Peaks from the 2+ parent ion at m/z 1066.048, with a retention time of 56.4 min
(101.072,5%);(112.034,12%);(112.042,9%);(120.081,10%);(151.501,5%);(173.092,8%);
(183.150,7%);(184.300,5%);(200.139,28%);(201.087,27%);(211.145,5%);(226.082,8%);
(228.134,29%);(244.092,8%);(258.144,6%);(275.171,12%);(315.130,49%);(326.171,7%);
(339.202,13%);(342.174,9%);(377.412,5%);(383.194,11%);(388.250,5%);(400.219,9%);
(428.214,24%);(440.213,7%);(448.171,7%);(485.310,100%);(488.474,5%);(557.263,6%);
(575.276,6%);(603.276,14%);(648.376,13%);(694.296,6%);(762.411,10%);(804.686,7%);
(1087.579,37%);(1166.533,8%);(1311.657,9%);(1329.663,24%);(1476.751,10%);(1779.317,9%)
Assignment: AENINLFGNAPVENYPLQK - almost certain
Formula: C96H147N25O30
Calculated mass: 2130.0746 Da
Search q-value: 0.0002
Source protein: Asparagine--tRNA ligase (asnC, S5ZWS3)
Protein positions: 94-112
Observed mass: 2130.081 Da
Order not fixed by the main ion series: A1-E2, N5-L6, G8-A10, P11-E13, Q18-K19
Fragment annotation: 275.171 (y2), 388.250 (y3), 485.310 (y4), 648.376 (y5), 762.411 (y6), 1087.579 (y9), 1329.663 (y12), 1476.751 (y13), 201.087 (b2), 315.130 (b3), 428.214 (b4), 258.144 (y2-NH3), 1311.657 (y12-H2O), 173.092 (a2), 400.219 (a4), 183.150 (internal PL-CO), 200.139 (internal NI-CO), 211.145 (internal PL), 226.082 (internal EN-H2O), 228.134 (internal NI), 244.092 (internal EN), 326.171 (internal PVE), 339.202 (internal PLQ), 342.174 (internal NIN), 440.213 (internal PVEN), 603.276 (internal PVENY), 101.072 (Q immonium), 120.081 (F immonium)

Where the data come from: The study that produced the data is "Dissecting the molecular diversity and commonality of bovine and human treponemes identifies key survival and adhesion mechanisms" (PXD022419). Sample details: organism: Treponema pedis; material: cell pellet. Enzymatic digestion was performed using trypsin. Spectra were acquired on Q Exactive.